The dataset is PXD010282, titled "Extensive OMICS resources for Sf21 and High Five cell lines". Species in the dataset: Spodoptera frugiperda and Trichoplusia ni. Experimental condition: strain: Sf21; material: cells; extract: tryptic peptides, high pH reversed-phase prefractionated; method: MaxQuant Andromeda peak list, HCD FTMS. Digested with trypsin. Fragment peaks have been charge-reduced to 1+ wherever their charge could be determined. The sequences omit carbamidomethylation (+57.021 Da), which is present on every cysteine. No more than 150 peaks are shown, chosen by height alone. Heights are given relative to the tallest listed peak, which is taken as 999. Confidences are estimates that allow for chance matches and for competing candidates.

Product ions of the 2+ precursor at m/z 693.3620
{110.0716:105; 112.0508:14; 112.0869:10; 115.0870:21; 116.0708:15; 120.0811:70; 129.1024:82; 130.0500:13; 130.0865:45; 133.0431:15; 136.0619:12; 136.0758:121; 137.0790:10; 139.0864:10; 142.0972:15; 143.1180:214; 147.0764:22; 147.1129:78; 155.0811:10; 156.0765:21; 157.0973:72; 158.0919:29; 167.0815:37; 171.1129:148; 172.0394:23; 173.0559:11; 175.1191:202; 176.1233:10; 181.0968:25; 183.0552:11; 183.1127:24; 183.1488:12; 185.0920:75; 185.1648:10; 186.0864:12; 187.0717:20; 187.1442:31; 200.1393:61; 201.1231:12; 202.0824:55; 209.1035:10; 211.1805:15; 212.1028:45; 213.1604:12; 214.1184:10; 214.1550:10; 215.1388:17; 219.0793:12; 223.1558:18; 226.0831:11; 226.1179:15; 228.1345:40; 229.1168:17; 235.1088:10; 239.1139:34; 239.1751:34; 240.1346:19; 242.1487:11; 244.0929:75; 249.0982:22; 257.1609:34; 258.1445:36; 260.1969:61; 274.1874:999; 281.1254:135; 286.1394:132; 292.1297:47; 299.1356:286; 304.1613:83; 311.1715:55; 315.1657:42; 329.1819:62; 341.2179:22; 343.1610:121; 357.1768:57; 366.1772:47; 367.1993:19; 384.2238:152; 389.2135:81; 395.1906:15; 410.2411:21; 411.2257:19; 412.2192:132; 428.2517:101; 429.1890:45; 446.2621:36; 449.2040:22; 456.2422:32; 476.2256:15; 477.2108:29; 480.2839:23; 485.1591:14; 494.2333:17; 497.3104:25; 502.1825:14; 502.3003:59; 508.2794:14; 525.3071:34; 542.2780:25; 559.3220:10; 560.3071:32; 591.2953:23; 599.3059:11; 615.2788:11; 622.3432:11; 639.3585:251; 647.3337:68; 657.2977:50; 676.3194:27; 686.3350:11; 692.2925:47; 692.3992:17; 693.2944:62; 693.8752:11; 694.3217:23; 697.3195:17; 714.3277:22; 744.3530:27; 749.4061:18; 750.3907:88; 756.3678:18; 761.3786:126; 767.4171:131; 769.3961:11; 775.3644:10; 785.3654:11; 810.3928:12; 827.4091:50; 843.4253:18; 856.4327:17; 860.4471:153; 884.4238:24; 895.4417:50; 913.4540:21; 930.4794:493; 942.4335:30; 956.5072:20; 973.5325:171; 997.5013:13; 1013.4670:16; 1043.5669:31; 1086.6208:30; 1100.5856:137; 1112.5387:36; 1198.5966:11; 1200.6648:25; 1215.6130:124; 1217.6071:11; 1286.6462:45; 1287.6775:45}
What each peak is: 110.0716 immonium H, 112.0869 immonium R-NH3, 136.0758 immonium Y, 137.0790 immonium Y M+1, 143.1180 a2, 158.0919 y1-NH3, 171.1129 b2, 173.0559 int DG, 175.1191 y1, 176.1233 y1 M+1, 187.0717 int AD, 201.1231 int ID-CO, 229.1168 int ID, 244.0929 int ADG, 257.1609 y2-NH3, 258.1445 a3, 274.1874 y2, 286.1394 b3, 292.1297 int YQ, 315.1657 a4, 343.1610 b4, 357.1768 int ADGI, 366.1772 int HID, 389.2135 y3, 428.2517 a5, 429.1890 int YQH, 449.2040 int DGIY, 456.2422 b5, 494.2333 int QHID, 502.3003 y4, 542.2780 y9-NH3++, 599.3059 y10-H2O++, 639.3585 y5, 749.4061 y6-H2O, 750.3907 y6-NH3, 767.4171 y6, 856.4327 a8, 884.4238 b8, 913.4540 y7-NH3, 930.4794 y7, 1043.5669 y8, 1100.5856 y9, 1112.5387 b10, 1198.5966 y10-NH3, 1215.6130 y10, 1286.6462 y11
Peptide call: VADGIYQHIDVR
Estimated confidence: firm
Elemental formula: C61H96N18O19; Calculated mass: 1384.7099 Da; Error: -0.3 ppm; Bond coverage: 11 of 11; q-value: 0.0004; Precursor neutral mass: 1384.709 Da